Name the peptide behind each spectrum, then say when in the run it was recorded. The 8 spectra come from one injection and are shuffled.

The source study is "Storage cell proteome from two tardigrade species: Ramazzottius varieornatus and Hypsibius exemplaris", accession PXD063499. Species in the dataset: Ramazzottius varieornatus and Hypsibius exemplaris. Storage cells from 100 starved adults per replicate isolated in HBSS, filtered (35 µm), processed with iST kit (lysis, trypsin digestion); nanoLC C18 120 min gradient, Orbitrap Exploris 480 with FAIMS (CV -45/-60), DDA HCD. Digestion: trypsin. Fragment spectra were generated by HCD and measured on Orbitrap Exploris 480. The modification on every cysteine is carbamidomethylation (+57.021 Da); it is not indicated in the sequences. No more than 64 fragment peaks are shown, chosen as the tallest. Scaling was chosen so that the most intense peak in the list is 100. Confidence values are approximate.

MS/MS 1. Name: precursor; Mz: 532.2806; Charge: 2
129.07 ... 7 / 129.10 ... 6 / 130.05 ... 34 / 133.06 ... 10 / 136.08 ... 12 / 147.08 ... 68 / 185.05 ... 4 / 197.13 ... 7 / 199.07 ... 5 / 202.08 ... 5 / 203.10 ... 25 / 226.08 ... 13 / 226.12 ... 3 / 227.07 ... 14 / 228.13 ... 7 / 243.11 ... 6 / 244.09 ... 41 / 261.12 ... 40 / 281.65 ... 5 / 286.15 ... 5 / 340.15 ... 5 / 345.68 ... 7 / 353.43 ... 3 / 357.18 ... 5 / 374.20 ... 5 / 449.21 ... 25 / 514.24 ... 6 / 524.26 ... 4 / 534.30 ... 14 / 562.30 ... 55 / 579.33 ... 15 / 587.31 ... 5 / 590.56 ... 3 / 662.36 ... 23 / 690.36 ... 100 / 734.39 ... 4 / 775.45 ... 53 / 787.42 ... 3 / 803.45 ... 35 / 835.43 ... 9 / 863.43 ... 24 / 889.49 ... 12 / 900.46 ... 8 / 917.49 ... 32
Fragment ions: y1 +Q (147.08), y2 +N (261.12), y3 +I (374.20), b2 +RE (286.15), b3 +Y (449.21), b4 +L (562.30), b4^2+ (281.65), b5 +Q (690.36), b5^2+ (345.68), b6 +I (803.45), b7 +N (917.49), y1-18 (129.07), y1-17 (130.05), y2-18 (243.11), y2-17 (244.09), y3-17 (357.18), b7-17 (900.46), a4 (534.30), a5 (662.36), a6 (775.45), a7 (889.49), int. IN (228.13), immonium Y (136.08)
Candidate sequences: {"REYLQINQ": "99%"}
tR = 51.9 min

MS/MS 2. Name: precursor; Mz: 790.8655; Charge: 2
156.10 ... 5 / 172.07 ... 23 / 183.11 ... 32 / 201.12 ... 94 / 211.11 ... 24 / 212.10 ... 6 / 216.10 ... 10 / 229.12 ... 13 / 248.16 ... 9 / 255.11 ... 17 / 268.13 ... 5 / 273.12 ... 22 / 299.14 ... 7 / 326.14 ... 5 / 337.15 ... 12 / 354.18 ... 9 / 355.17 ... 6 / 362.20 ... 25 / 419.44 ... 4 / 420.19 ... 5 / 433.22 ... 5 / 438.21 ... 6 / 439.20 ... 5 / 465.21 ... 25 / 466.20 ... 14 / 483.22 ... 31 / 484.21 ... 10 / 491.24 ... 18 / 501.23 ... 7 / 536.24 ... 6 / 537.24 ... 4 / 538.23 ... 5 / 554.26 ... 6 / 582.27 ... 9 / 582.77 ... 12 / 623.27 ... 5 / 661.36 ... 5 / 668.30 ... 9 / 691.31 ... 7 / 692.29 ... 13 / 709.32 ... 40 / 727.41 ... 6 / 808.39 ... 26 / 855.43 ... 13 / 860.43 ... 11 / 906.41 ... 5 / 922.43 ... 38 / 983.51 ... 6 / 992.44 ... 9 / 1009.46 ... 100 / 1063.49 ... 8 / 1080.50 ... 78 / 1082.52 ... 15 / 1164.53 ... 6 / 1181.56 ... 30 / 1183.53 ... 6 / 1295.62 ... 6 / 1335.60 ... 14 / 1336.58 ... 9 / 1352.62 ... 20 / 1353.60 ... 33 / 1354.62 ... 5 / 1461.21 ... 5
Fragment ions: y2 +TK (248.16), y3 +N (362.20), y4 +E (491.24), y5 +W[+31.9898] (709.32), y6 +V (808.39), y7 +N (922.43), y8 +S (1009.46), y9 +A (1080.50), y12 +GNT (1352.62), b2 +EV (229.12), b5 +GNT (501.23), y5-18 (691.31), y5-17 (692.29), y8-17 (992.44), y10-17 (1164.53), y10-18^2+ (582.27), y12-17 (1335.60), y12-17^2+ (668.30), b2-18 (211.11), b3-18 (268.13), b5-18 (483.22), b6-18 (554.26), a2 (201.12), int. GN (172.07), int. NT (216.10), int. GNT-18 (255.11), int. GNT (273.12), y10-18^2+ isotope (582.77)
Candidate sequences: {"EVGNTASNVW[+31.9898]ENTK": "90%"}
tR = 48.8 min

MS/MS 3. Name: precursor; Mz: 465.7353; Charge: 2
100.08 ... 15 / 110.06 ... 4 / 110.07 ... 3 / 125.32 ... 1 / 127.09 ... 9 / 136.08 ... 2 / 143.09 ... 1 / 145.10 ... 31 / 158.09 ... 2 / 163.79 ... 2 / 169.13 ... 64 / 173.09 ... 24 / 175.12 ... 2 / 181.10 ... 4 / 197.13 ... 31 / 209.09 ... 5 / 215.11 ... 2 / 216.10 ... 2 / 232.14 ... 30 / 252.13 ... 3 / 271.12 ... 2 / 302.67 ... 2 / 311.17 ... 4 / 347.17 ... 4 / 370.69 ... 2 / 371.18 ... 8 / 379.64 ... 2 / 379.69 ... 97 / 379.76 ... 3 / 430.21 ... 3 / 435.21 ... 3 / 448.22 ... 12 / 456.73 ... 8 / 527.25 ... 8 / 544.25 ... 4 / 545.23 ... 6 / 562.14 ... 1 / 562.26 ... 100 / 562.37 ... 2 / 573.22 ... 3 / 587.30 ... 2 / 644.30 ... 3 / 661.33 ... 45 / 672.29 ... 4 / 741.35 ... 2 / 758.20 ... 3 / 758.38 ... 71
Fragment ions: y1 +R (175.12), y2 +G (232.14), y3 +D (347.17), y4 +T (448.22), y5 +N (562.26), y6 +V (661.33), y7 +P (758.38), y7^2+ (379.69), b2 +AT (173.09), y1-17 (158.09), y2-17 (215.11), y4-17^2+ (216.10), y5-18 (544.25), y5-17 (545.23), y6-17 (644.30), y7-17 (741.35), y7-18^2+ (370.69), y7-17^2+ (371.18), b3-18 (252.13), a2 (145.10), parent-18^2+ (456.73), int. PV-28 (169.13), int. PV (197.13), int. PVN (311.17), int. PVNTD (527.25)
Candidate sequences: {"ATPVNTDGR": "99%"}
tR = 18.7 min

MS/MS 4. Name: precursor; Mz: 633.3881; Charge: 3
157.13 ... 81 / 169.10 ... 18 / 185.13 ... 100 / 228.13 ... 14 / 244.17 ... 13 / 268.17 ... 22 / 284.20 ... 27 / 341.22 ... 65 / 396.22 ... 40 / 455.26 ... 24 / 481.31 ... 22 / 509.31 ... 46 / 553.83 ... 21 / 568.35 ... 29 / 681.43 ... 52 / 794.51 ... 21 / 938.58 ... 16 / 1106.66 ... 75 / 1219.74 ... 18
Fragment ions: y2 +PK (244.17), y3 +P (341.22), y4 +N (455.26), y4^2+ (228.13), y5 +I (568.35), y6 +I (681.43), y7 +I (794.51), y9 +GS (938.58), y11 +PA (1106.66), y11^2+ (553.83), y12 +L (1219.74), b2 +AI (185.13), b3 +V (284.20), a2 (157.13), int. PA (169.10), int. VPA (268.17), int. PAVQ (396.22), int. PAVQL (509.31)
Candidate sequences: {"AIVPAVQLPAGSIIINPPK": "99%"}
tR = 105.2 min

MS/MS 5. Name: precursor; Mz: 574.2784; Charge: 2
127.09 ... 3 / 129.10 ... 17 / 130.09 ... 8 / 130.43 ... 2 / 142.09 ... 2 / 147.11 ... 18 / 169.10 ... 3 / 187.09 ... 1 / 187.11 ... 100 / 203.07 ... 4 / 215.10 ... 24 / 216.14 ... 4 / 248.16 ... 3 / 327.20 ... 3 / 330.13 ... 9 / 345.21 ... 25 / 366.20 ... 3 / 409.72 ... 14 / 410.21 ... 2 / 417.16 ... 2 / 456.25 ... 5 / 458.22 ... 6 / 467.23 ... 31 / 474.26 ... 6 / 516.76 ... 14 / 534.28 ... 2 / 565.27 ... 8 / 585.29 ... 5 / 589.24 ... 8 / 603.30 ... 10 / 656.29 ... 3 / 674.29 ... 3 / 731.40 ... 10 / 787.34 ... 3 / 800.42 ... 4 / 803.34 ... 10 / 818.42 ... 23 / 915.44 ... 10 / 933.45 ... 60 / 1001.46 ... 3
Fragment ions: y1 +K (147.11), y2 +T (248.16), y3 +P (345.21), y4 +E (474.26), y5 +E (603.30), y6 +K (731.40), y6^2+ (366.20), y7 +S (818.42), y7^2+ (409.72), y8 +D (933.45), y8^2+ (467.23), y9^2+ +V (516.76), b2 +DV (215.10), b3 +D (330.13), b4 +S (417.16), b6 +KE (674.29), b7 +E (803.34), y1-18 (129.10), y1-17 (130.09), y3-18 (327.20), y4-18 (456.25), y5-18 (585.29), y7-18 (800.42), y8-18 (915.44), y8-18^2+ (458.22), b6-18 (656.29), a2 (187.11), parent-18^2+ (565.27), int. DS (203.07), int. SK (216.14)
Candidate sequences: {"DVDSKEEPTK": "99%"}
tR = 27.2 min

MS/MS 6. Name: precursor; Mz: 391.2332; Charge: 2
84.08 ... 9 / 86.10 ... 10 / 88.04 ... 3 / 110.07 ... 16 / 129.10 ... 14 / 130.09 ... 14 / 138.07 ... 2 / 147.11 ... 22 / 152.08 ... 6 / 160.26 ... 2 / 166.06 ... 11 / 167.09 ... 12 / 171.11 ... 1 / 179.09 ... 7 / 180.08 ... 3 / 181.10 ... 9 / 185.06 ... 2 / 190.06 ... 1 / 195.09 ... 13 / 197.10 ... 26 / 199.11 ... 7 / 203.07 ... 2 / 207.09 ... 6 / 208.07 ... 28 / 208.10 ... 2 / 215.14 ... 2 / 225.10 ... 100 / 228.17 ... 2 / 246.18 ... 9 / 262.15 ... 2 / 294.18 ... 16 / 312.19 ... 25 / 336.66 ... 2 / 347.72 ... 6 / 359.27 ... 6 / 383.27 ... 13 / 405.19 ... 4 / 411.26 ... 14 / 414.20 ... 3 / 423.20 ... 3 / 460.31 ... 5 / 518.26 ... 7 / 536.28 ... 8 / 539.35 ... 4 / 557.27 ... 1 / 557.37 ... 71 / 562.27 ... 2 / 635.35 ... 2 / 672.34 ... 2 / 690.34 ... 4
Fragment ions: y1 +K (147.11), y2 +V (246.18), y3 +L (359.27), y4 +T (460.31), y5 +P (557.37), y6^2+ +H (347.72), b2 +SH (225.10), b4 +PT (423.20), b5 +L (536.28), b6 +V (635.35), y1-18 (129.10), y1-17 (130.09), y2-18 (228.17), y5-18 (539.35), b2-18 (207.09), b4-18 (405.19), a2 (197.10), int. PT-28 (171.11), int. PT-18 (181.10), int. PT (199.11), int. TL (215.14), int. PTL-18 (294.18), int. PTL (312.19), int. PTLV (411.26), immonium K-17 (84.08), immonium L/I (86.10), immonium H (110.07)
Candidate sequences: {"SHPTLVK": "99%"}
tR = 15.5 min

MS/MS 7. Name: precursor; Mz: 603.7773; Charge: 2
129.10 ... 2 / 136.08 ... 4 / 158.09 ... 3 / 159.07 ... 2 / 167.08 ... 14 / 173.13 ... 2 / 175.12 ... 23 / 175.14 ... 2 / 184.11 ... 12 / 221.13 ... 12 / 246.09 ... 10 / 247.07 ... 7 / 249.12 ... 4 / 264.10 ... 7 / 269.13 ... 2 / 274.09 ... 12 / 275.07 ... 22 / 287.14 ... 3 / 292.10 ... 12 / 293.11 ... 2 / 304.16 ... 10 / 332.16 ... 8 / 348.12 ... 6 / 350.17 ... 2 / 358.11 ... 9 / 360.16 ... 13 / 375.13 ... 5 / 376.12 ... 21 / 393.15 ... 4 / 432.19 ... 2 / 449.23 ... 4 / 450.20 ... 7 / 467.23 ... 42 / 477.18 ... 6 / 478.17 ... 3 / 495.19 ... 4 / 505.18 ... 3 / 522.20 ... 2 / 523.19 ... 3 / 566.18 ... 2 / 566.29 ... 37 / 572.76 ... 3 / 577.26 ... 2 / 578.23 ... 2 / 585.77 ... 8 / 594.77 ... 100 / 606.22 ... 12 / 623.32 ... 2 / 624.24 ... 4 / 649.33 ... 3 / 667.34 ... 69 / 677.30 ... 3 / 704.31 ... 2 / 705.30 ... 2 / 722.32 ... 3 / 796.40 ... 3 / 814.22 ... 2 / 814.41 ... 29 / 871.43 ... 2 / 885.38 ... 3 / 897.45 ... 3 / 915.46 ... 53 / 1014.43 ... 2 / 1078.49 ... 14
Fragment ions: y1 +R (175.12), y2 +E (304.16), y3 +Y (467.23), y4 +V (566.29), y5 +T (667.34), y6 +F (814.41), y7 +T (915.46), y8 +M[+31.9898] (1078.49), b2 +QM[+31.9898] (292.10), b3 +T (393.15), y1-17 (158.09), y2-17 (287.14), y3-17 (450.20), y5-18 (649.33), y6-18 (796.40), y7-18 (897.45), y7-18^2+ (449.23), b2-18 (274.09), b2-17 (275.07), b3-18 (375.13), b3-17 (376.12), b4-18 (522.20), b4-17 (523.19), b5-17 (624.24), b6-18 (722.32), b7-18 (885.38), b8-18 (1014.43), a2 (264.10), parent-18^2+ (594.77), int. TF-28 (221.13), int. TF (249.12), int. TFT-18 (332.16), int. TFT (350.17), immonium Y (136.08)
Candidate sequences: {"QM[+31.9898]TFTVYER": "90%"}
tR = 58.6 min

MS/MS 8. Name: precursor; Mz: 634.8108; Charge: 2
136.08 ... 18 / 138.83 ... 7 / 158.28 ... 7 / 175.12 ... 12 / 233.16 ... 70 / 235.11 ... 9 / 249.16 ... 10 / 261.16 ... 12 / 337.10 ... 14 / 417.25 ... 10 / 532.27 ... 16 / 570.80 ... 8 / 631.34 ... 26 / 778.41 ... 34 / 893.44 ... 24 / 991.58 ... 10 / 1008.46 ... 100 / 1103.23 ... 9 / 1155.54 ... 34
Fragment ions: y1 +R (175.12), y3 +EL (417.25), y4 +D (532.27), y5 +V (631.34), y6 +F (778.41), y7 +D (893.44), y8 +D (1008.46), y9 +F (1155.54), b2 +LF (261.16), a2 (233.16)
Candidate sequences: {"LFDDFVDELR": "99%"}
tR = 111.2 min